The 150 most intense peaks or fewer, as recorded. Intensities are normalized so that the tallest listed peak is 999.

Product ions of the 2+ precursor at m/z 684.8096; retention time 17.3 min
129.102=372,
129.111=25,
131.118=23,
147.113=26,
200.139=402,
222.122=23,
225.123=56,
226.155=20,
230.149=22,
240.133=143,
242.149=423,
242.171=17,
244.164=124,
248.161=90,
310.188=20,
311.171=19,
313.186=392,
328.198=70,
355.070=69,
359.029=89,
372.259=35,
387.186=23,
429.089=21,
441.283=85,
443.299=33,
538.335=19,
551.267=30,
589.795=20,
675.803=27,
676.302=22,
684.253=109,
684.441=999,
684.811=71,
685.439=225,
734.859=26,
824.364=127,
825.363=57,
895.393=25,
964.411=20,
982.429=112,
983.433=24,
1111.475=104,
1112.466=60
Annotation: {"147.113": "y1", "248.161": "y2", "551.267": "y5", "824.364": "y8", "895.393": "y9", "982.429": "y10", "1111.475": "y11", "387.186": "b3", "129.102": "y1-H2O", "964.411": "y10-H2O", "240.133": "b2-H2O", "230.149": "a2", "675.803": "parent-H2O²⁺", "684.811": "parent²⁺", "676.302": "parent-H2O²⁺ isotope", "825.363": "y8 isotope", "983.433": "y10 isotope"}
Leading candidate: EKESAGTDTSDTK, near certain
Calculated monoisotopic mass: 1367.6052 Da; Share of listed intensity explained: 28%; Backbone bonds with an ion: 7 of 12; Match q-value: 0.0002; Observed mass: 1367.605 Da

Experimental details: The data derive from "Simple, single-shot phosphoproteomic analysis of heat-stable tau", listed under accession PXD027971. The study's record names Macaca mulatta and Rattus norvegicus. Sample conditions: material: dorsolateral prefrontal cortex; time: 25.3 years of age; age group: aged; extract: heat-stable fraction, total lysate (unenriched). Peptides were produced with trypsin as the protease. Instrument: Q Exactive.